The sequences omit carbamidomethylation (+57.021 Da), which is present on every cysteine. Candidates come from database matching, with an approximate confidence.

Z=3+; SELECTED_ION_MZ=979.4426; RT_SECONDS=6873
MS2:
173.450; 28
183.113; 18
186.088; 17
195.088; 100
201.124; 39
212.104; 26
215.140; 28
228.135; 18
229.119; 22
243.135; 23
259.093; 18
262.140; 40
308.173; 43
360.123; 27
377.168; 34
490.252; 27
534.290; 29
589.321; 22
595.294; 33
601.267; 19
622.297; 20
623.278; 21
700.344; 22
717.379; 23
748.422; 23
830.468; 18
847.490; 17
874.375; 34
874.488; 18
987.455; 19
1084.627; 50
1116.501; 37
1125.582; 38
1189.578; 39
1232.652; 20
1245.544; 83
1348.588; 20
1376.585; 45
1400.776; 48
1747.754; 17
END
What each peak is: 201.12 [int. DI-28], 215.14 [int. IE-28], 228.14 [int. NL], 229.12 [int. DI], 243.14 [int. IE], 259.09 [int. EE], 262.14 [y(2)], 360.12 [int. PM[+15.9949]D], 377.17 [y(3)], 490.25 [y(4)], 589.32 [y(5)], 595.29 [y(10)^2+], 601.27 [int. PM[+15.9949]DIQ], 623.28 [b(10)^2+], 717.38 [y(6)], 830.47 [y(7)], 874.38 [b(7)], 987.46 [b(8)], 1116.50 [b(9)], 1125.58 [y(10)-64], 1189.58 [y(10)], 1245.54 [b(10)], 1348.59 [a(11)], 1376.59 [b(11)], 1747.75 [b(14)]
Leading candidate: MENLRDDIEEMIEEPM[+15.9949]DIQVIDDK (prob. 0.99)
Modifications: oxidation on M16
Formula: C121H198N30O48S3
Monoisotopic mass: 2935.3137 Da
Precursor error: -2.6 ppm
Explained intensity: 61%
Bond coverage: 12 of 23
Source protein: DNA-directed RNA polymerase subunit alpha (rpoA, Q8RE44)
Position in protein: 233-256
Protein's organism: Fusobacterium nucleatum

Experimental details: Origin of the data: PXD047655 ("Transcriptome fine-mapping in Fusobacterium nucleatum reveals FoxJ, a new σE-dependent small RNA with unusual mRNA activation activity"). This one is from Fusobacterium nucleatum subsp. nucleatum ATCC 23726. The sample: strain: ATCC 23726; material: cells; genome: NZ_CP028109.1. Peptides were produced with trypsin as the protease. Tandem mass spectra were obtained on Orbitrap Fusion by means of HCD fragmentation.